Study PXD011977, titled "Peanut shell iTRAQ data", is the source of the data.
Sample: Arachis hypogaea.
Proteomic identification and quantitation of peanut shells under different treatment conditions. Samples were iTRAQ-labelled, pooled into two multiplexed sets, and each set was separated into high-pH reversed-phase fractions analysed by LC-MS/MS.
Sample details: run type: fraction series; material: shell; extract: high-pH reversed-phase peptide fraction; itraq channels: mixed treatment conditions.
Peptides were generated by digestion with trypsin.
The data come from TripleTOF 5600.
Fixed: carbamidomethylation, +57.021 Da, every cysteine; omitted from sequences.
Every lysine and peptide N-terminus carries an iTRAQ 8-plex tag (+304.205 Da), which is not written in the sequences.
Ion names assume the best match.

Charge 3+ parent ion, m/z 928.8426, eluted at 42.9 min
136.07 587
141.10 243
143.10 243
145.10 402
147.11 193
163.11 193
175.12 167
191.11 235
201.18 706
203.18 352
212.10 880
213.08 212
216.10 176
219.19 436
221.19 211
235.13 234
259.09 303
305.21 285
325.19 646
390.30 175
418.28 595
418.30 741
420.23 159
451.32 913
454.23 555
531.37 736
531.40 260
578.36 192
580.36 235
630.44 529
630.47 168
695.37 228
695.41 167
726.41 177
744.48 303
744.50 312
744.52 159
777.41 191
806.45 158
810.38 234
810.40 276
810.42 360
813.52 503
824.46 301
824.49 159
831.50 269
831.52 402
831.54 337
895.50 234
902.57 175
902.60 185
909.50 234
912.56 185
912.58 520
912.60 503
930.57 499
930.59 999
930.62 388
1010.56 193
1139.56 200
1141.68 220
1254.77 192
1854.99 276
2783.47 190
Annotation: 451.32 is y1+; 580.36 is y2+; 810.42 is y4+; 1139.56 is y7+; 418.30 is b1+; 531.37 is b2+; 630.44 is b3+; 744.50 is b4+; 831.52 is b5+; 930.59 is b6+; 1141.68 is b8+; 1254.77 is b9+; 813.52 is b5-H2O+; 912.58 is b6-H2O+; 390.30 is a1+; 454.23 is int(PNLE); 136.07 is Imm-Y; 305.21 is cleaved tag
Possible identities:
* LLVNSVPNLEYVETVDDEK [confident, 99%]
Mods: only the fixed ones
Formula: C110[13C]14H202N28[15N]2O41
Calculated monoisotopic mass: 2783.5054 Da
Precursor mass error: +0.2 ppm
Share of listed intensity explained: 39%
Bond coverage: 12 of 18
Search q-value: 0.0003
Neutral mass: 2783.506 Da
Stretches of unproven order: P7-N8, E10-V12, E13-V15